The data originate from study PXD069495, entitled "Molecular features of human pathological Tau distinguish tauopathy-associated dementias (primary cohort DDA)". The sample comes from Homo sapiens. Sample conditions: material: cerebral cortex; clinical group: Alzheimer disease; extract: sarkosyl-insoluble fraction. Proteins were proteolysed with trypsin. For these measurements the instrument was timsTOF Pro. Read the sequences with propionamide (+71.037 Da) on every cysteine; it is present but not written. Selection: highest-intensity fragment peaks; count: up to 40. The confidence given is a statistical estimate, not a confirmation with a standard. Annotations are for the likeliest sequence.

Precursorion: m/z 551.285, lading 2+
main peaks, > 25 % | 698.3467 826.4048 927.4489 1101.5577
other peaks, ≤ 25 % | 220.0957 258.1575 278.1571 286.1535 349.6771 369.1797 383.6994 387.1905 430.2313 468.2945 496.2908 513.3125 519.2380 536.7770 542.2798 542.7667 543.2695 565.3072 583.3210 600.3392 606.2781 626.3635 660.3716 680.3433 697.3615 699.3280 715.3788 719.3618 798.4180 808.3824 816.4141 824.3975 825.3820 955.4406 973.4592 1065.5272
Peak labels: 519.2380 y4, 606.2781 y5, 719.3618 y6, 816.4141 y7, 286.1535 b2, 496.2908 b4, 583.3210 b5, 698.3467 b6, 349.6771 b6^2, 826.4048 b7, 955.4406 b8, 387.1905 y3-NH3, 565.3072 b5-H2O, 680.3433 b6-H2O, 808.3824 b7-H2O, 258.1575 a2, 468.2945 a4, 927.4489 a8, 542.2798 precursor-H2O^2, 542.7667 precursor-NH3^2, 1101.5577 precursor, 543.2695 precursor-NH3^2 13C
Putative peptide: (+42.01)-SRPLSDQEK
ID confidence: 0.99
Molecular formula: C45H76N14O18; Calculated monoisotopic mass: 1100.5462 Da; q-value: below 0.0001; Measured neutral mass: 1100.555 Da